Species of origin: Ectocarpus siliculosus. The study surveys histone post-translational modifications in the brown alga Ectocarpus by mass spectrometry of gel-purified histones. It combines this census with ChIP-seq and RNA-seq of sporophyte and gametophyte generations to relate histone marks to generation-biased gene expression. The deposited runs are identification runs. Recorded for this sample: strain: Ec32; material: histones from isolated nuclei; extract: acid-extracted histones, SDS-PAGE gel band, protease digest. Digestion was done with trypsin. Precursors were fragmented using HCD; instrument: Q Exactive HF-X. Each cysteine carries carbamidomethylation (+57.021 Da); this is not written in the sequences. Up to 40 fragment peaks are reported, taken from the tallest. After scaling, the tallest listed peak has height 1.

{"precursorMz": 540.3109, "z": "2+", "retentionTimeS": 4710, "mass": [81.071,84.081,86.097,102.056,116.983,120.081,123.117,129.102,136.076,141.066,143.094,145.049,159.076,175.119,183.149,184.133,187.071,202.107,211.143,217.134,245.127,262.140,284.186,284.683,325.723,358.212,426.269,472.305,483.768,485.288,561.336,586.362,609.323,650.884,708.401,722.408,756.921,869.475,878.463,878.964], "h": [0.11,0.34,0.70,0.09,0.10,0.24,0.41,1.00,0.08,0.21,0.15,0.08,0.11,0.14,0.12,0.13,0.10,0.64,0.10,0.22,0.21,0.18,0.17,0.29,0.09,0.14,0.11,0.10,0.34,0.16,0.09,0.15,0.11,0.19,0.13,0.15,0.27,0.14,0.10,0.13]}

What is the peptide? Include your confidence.
IPFLFTVKD (very high)

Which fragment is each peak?
imm(L/I)	86.097
y8 2+	483.768
imm(K-NH3)	84.081
imm(F)	120.081
y2	262.140
y6	722.408
b3	358.212
y7	869.475
a2	183.149
y5	609.323
b2	211.143

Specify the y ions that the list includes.
y2, y5, y6, y7 and y8.

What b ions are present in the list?
b2 and b3.